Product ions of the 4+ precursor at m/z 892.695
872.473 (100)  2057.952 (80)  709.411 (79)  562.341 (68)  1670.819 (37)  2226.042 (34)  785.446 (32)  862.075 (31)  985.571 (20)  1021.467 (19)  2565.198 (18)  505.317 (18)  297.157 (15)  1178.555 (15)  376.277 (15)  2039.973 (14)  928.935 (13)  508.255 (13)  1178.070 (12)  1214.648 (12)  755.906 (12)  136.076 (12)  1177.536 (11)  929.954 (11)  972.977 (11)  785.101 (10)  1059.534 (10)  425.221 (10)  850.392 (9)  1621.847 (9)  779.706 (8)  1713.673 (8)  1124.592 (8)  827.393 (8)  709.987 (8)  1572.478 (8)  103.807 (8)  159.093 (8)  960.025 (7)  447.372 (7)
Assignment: C[Propionamide]QVK[TMT6plex]DHEDSSLQWSNPAQQTLYFGEK[TMT6plex]
ID confidence: strong
Monoisotopic mass: 3566.7506 Da
Share of listed intensity explained: 69%
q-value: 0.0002
Protein: Cell adhesion molecule 3 (Cadm3, Q99N28)
Position in protein: 48-73
Taxon: Mus musculus
Observed mass: 3566.751 Da
Order not fixed by the main ion series: C1-Q12, S14-N15, P16-A17, Q19-T20
Fragment annotation: y5+ 872.473 | b15+ 2057.952 | y4+ 709.411 | y3+ 562.341 | b12+ 1670.819 | b17+ 2226.042 | y6+ 985.571 | b20-H2O+ 2565.198 | y2+ 505.317 | internal-PAQ 297.157 | y1+ 376.277 | b15-H2O+ 2039.973 | b13++ 928.935 | y8+ 1214.648 | y11++ 755.906 | imm(Y) 136.076 | b18++ 1177.536 | b12-NH3++ 827.393 | imm(W) 159.093

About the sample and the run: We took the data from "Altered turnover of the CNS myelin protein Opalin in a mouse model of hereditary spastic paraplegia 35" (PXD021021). Sample origin: Mus musculus. Experimental condition: material: brain myelin; mixed conditions: wild type and FA2H knockout at 6, 13 and 17 months. Digestion protease: trypsin. MS used: LTQ Orbitrap Velos. The software merged each recognised isotope cluster into one peak at charge 1.